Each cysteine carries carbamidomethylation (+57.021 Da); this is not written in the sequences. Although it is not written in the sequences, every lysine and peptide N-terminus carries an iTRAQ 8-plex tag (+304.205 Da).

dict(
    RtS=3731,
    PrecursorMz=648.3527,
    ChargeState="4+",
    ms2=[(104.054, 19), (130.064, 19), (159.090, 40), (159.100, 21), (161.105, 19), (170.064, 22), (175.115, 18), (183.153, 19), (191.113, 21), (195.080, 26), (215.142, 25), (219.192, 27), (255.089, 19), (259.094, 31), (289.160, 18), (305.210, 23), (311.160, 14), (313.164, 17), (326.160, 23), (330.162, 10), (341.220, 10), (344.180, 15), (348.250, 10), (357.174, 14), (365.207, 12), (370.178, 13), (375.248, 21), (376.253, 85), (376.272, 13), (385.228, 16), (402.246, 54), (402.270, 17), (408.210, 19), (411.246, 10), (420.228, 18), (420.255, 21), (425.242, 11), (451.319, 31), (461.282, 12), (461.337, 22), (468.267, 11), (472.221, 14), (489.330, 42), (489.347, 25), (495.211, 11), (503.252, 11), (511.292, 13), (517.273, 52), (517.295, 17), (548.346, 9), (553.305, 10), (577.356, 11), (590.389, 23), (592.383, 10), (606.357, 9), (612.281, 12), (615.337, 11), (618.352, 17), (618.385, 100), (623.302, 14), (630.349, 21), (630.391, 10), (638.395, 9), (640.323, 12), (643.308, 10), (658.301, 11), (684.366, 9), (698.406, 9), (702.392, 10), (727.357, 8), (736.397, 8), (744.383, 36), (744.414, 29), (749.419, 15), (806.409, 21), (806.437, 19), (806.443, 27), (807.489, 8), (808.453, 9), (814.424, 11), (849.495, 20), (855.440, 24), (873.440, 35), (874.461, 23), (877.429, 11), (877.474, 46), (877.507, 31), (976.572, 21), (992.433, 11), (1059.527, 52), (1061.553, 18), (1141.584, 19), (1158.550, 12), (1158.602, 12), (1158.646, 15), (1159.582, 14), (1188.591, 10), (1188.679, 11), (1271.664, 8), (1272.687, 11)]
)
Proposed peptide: ALEMGAVETLIVWENLDINR (high, 99%)
Formula: C108[13C]7H188N29[15N]O35S
Theoretical neutral mass: 2589.3779 Da
Precursor error: +1.5 ppm
Intensity explained: 42%
Bonds covered: 16 of 19
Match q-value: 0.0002
Precursor neutral mass: 2589.382 Da
What each peak is:
mz,ion
104.054,M immonium
159.090,W immonium
175.115,y1
289.160,y2
305.210,whole tag
344.180,internal ETL
348.250,a1
357.174,internal ENL
376.253,b1
402.246,y3
461.337,a2
489.330,b2
517.273,y4
590.389,a3
618.385,b3
630.349,y5
684.366,y11-17(2+)
744.414,y6
749.419,b4
806.437,b5
855.440,y7-18
873.440,y7
877.474,b6
1059.527,y8
1141.584,y9-17
1158.602,y9
1271.664,y10

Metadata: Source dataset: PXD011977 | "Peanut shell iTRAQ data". Organism of origin: Arachis hypogaea. The sample: run type: fraction series; material: shell; extract: high-pH reversed-phase peptide fraction; itraq channels: mixed treatment conditions. Proteolysis: trypsin. The mass spectrometer used for acquisition was TripleTOF 5600.